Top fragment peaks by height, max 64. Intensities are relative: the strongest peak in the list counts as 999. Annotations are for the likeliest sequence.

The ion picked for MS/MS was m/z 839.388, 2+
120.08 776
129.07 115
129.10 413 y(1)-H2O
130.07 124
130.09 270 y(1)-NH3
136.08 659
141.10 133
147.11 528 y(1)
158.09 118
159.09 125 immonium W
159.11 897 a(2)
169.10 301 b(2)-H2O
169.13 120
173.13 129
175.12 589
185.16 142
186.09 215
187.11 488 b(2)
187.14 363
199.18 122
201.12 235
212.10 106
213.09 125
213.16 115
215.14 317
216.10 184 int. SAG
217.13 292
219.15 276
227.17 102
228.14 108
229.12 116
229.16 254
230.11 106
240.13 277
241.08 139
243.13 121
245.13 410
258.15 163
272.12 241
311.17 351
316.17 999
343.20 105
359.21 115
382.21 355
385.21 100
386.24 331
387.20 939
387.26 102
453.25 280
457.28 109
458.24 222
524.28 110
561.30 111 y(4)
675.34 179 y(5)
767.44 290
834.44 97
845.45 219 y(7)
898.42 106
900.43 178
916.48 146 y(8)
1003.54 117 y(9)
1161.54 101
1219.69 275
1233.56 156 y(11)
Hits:
* SVEEDDSAGLNDWIK - very high
Calculated monoisotopic mass: 1676.7530 Da
Bond coverage: 8 of 14
Protein's organism: Caenorhabditis elegans
Stretches of unproven order: S1-V2, G9-L10, D12-I14

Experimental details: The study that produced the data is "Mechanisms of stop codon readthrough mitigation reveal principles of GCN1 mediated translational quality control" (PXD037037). Species in the dataset: Caenorhabditis elegans and Homo sapiens. Digested with trypsin. The instrument was Q Exactive HF, and the fragmentation method was HCD.